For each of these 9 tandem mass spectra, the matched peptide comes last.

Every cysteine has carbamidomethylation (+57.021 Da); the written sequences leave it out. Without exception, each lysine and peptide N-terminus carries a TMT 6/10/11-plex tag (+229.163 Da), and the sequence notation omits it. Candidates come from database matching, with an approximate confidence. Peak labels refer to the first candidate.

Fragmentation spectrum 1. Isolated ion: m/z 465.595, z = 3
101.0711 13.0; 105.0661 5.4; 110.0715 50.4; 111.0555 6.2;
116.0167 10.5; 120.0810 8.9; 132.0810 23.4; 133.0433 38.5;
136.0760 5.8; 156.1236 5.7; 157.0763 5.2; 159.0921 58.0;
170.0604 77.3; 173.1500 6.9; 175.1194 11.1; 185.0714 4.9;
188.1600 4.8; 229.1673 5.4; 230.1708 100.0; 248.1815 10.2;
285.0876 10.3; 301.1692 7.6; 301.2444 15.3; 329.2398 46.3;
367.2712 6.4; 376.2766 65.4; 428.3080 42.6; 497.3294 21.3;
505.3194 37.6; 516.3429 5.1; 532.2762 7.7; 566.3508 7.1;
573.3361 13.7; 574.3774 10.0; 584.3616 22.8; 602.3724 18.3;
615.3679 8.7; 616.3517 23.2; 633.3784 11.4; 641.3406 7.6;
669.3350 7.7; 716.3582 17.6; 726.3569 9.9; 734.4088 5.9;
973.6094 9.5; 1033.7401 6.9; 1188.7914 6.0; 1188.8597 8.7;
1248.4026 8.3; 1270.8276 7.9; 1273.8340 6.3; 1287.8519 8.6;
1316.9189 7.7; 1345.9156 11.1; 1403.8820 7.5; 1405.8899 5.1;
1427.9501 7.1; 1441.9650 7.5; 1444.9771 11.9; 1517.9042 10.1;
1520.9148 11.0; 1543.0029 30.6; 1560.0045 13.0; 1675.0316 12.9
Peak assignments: y1 +K (376.28); y2 +E (505.32); y3 +Q (633.38); b1 +V (329.24); b2 +V (428.31); b4 +SS (602.37); y3-H2O (615.37); y3-NH3 (616.35); b3-H2O (497.33); b4-H2O (584.36); a1 (301.24); a4 (574.38); immonium Q (101.07); immonium C(cam) (133.04); cleaved tag (230.17)
Top candidate: VVSSCQEK
Match confidence: 99%
Also possible: n/a

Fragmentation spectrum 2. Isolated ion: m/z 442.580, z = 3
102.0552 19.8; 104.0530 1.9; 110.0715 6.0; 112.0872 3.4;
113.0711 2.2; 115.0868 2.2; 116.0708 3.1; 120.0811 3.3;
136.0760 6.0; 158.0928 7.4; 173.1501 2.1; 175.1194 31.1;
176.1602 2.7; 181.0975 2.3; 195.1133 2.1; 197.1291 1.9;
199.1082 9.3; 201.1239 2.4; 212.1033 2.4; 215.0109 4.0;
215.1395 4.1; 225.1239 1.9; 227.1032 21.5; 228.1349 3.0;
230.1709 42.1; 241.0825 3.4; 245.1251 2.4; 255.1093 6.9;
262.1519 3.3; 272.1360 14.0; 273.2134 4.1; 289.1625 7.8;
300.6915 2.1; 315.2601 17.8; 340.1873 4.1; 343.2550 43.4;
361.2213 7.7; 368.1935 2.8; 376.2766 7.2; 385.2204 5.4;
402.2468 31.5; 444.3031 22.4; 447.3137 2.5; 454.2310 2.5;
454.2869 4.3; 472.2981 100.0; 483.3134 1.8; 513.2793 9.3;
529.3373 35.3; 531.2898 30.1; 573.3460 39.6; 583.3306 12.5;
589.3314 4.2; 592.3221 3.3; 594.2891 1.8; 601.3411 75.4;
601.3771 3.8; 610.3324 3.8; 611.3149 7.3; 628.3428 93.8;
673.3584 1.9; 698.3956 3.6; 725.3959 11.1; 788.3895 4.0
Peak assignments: y1 +R (175.12); y2 +N (289.16); y3 +L (402.25); y4 +E (531.29); y5 +P (628.34); y6 +P (725.40); b1 +L (343.26); b2 +E (472.30); b3 +E (601.34); b4 +P (698.40); y1-NH3 (158.09); y2-NH3 (272.14); y3-NH3 (385.22); y4-H2O (513.28); y5-H2O (610.33); y5-NH3 (611.31); b2-H2O (454.29); b3-H2O (583.33); a1 (315.26); a2 (444.30); a3 (573.35); int(PP) (195.11); int(EP-CO) (199.11); int(EP) (227.10); int(LN) (228.13); int(PEL) (340.19); int(PELN) (454.23); immonium E (102.06); immonium R-NH3 (112.09); cleaved tag (230.17)
Top candidate: LEEPPELNR
Match confidence: 99%
Also possible: n/a

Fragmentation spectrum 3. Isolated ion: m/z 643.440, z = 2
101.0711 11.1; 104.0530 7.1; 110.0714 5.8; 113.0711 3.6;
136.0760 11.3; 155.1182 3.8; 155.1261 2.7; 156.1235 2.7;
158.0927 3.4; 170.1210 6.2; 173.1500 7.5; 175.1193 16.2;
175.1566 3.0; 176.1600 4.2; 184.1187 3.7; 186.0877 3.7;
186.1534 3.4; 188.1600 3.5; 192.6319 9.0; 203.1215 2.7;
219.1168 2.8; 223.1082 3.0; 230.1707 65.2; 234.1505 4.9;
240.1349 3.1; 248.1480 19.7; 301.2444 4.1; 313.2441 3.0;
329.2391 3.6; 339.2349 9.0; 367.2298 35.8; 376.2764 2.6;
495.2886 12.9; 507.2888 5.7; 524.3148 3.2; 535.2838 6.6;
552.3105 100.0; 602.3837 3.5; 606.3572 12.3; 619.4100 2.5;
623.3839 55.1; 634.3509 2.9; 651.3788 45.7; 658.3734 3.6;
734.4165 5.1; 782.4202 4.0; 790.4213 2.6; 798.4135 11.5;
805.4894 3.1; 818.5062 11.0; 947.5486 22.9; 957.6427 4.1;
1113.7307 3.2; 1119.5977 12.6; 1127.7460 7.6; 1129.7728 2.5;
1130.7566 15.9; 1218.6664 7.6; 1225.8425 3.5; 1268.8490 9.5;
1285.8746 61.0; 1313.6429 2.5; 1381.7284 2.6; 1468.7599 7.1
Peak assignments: y1 +R (175.12); y7 (957.64); b1 +V (329.24); y1-NH3 (158.09); a1 (301.24); prec (1285.87); cleaved tag (230.17)
Top candidate: VGVGKVIR
Match confidence: 85%
Also possible: n/a

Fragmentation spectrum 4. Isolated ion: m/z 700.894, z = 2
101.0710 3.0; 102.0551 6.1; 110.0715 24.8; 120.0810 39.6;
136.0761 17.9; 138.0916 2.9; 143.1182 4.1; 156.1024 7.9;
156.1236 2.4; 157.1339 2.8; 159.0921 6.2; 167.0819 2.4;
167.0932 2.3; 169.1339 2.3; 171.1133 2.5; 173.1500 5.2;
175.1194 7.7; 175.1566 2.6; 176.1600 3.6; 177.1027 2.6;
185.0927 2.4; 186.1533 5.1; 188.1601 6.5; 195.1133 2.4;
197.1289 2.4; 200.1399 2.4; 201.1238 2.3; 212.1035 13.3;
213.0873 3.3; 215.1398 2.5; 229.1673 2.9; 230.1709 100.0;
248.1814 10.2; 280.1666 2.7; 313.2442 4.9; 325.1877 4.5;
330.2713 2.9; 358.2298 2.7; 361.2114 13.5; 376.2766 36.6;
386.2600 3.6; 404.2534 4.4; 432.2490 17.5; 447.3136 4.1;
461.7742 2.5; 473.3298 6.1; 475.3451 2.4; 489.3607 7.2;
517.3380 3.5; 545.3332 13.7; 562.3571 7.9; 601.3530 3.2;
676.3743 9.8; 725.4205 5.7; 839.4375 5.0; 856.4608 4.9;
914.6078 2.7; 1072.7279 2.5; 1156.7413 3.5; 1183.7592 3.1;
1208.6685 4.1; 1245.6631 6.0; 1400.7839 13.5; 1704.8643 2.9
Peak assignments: y1 +K (376.28); y2 +W (562.36); y3 +Y (725.42); y4 +M (856.46); b1 +M (361.21); b2 +A (432.25); b3 +I (545.33); b4 +M (676.37); b5 +Y (839.44); a2 (404.25); a3 (517.34); prec (1400.78); immonium Y (136.08); immonium W (159.09); cleaved tag (230.17)
Top candidate: MAIMYWK
Match confidence: 99%
Also possible: n/a

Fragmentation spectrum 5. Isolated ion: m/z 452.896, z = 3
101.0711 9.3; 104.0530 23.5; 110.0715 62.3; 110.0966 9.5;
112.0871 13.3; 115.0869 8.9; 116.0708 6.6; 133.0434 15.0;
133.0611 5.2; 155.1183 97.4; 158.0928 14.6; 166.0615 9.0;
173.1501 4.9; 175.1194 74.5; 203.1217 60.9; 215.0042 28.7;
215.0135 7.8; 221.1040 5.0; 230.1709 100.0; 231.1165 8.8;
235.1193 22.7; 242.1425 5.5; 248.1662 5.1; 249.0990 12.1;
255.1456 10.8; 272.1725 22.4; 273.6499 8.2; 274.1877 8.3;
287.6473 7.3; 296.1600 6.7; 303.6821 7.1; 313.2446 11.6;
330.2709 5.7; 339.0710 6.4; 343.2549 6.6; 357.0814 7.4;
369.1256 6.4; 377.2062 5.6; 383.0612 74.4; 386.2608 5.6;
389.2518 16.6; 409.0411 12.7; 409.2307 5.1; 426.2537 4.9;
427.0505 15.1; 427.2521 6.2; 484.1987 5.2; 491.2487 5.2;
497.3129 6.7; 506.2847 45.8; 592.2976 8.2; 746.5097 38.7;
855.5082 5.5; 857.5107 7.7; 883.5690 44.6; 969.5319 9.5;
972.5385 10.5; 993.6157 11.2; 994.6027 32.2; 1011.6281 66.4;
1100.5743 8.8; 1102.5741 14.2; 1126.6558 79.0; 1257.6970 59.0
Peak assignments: y1 +R (175.12); y2 +P (272.17); y3 +H (409.23); y4 +P (506.28); b1 +M[Oxidation] (377.21); b2 +N (491.25); b3 +T (592.30); y1-NH3 (158.09); y2-NH3 (255.15); b2-CH4SO (427.25); immonium M (104.05); immonium H (110.07); immonium R-NH3 (112.09); immonium C(cam) (133.04); cleaved tag (230.17)
Top candidate: M[Oxidation]NTCVPHPR
Match confidence: 99%
Also possible: n/a

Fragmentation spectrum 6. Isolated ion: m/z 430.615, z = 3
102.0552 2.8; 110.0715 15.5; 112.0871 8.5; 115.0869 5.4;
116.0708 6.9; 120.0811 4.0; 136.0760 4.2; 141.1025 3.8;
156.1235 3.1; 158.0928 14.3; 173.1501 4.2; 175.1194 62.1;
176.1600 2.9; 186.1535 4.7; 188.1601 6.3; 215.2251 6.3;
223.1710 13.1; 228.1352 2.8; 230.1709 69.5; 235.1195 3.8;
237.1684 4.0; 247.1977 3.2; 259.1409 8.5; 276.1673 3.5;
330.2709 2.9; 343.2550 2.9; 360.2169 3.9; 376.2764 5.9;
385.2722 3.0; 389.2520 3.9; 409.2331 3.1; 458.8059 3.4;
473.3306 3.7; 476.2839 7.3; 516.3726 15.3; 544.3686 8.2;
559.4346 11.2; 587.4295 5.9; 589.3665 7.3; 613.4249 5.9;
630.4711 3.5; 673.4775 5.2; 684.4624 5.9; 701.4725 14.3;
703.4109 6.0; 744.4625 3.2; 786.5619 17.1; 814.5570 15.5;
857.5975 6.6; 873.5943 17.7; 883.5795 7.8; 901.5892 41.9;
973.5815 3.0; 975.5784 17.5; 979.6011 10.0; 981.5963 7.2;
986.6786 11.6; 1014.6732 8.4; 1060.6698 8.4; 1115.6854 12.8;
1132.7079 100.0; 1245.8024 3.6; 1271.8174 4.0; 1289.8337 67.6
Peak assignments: y1 +R (175.12); y2 +T (276.17); y3 +L (389.25); y4 +S (476.28); y5 +L (589.37); y6 +N (703.41); b1 +K (587.43); b2 +N (701.47); b3 +L (814.56); b4 +S (901.59); b5 +L (1014.67); y1-NH3 (158.09); y2-NH3 (259.14); b4-H2O (883.58); a1 (559.43); a2 (673.48); a3 (786.56); a4 (873.59); a5 (986.68); prec (1289.83); immonium R-NH3 (112.09); cleaved tag (230.17)
Top candidate: KNLSLTR
Match confidence: 99%
Also possible: n/a

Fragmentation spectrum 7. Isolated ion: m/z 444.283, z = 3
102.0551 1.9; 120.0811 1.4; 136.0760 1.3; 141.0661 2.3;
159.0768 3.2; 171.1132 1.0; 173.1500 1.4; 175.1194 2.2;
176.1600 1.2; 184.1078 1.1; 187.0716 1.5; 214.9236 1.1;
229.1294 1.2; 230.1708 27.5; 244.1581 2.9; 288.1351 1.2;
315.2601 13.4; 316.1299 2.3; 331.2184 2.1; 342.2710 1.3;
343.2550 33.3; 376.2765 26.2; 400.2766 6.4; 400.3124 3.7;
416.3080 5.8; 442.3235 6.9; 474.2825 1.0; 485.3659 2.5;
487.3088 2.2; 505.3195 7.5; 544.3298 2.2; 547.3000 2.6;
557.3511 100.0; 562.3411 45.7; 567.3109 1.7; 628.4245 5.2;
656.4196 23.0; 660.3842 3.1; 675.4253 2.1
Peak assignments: y1 +K (376.28); y2 +E (505.32); y3 +G (562.34); y4 +I (675.43); b1 +I (343.26); b2 +V (442.32); b3 +D (557.35); b4 +V (656.42); y2-H2O (487.31); y2-H2O++ (244.16); y3-H2O (544.33); a1 (315.26); a4 (628.42); int(GE-CO) (159.08); int(IG) (171.11); int(GE) (187.07); immonium E (102.06); cleaved tag (230.17)
Top candidate: IVDVIGEK
Match confidence: 99%
Also possible: n/a

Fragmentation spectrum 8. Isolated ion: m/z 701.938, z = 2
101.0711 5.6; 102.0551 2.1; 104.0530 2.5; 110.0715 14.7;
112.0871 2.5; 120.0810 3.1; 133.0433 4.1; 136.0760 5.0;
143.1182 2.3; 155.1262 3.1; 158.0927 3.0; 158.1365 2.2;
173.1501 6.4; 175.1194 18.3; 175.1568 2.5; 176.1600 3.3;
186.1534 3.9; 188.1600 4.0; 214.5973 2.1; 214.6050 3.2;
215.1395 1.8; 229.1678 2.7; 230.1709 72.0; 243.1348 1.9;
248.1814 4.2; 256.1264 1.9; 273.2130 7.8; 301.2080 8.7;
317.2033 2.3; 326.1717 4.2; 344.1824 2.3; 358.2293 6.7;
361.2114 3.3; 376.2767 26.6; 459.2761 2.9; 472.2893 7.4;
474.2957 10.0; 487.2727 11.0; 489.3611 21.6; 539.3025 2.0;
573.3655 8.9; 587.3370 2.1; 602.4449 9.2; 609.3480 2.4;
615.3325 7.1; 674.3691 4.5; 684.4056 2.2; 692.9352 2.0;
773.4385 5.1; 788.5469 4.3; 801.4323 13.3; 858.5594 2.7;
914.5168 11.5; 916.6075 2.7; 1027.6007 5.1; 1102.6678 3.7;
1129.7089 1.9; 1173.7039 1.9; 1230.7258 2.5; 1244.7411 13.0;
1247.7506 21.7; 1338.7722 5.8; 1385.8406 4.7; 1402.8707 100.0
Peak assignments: y1 +K (376.28); y2 +L (489.36); y3 +L (602.44); y5 +SV (788.55); y6 +Q (916.61); y8 +GE (1102.67); b1 +A (301.21); b2 +G (358.23); b3 +E (487.27); b4 +Q (615.33); b6 +SV (801.43); b7 +L (914.52); b8 +L (1027.60); a1 (273.21); a3 (459.28); a4 (587.34); a6 (773.44); prec-H2O++ (692.94); prec (1402.87); immonium Q (101.07); immonium E (102.06); cleaved tag (230.17)
Top candidate: AGEQSVLLK
Match confidence: 99%
Also possible: n/a

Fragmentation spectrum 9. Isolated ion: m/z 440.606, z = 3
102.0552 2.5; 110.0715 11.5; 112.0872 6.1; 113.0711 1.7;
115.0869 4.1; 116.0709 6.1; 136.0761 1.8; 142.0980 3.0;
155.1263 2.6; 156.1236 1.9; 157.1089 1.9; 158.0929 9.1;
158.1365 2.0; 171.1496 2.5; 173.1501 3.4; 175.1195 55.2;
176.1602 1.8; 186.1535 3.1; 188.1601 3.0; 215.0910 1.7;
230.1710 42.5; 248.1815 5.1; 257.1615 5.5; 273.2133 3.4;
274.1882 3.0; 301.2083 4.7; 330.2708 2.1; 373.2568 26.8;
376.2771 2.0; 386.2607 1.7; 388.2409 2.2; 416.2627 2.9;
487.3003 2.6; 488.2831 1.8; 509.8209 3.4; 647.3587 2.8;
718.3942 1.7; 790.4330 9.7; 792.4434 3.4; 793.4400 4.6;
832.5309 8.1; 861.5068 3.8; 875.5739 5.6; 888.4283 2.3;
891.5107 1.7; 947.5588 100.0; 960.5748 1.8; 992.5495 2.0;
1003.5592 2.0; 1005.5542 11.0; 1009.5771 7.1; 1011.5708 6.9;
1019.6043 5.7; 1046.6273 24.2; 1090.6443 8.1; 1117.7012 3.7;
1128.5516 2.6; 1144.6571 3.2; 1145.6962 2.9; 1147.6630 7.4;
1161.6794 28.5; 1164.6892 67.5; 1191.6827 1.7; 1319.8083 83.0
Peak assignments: y1 +R (175.12); y2 +V (274.19); y3 +V (373.26); y4 +D (488.28); y7 +SSK (1019.60); b1 +A (301.21); b2 +S (388.24); b4 +SK (832.53); b5 +D (947.56); b6 +V (1046.63); b7 +V (1145.70); y1-H2O (157.11); y1-NH3 (158.09); y2-NH3 (257.16); a1 (273.21); a7 (1117.70); prec (1319.81); int(SSKD) (647.36); immonium R-NH3 (112.09); cleaved tag (230.17)
Top candidate: ASSKDVVR
Match confidence: 99%
Also possible: n/a

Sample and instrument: In terms of species, the sample is from Homo sapiens. Peptides were generated by digestion with trypsin. MS used: Q Exactive HF-X. Peaks come from MaxQuant's processed lists, in which most multiply charged fragments are given as 1+.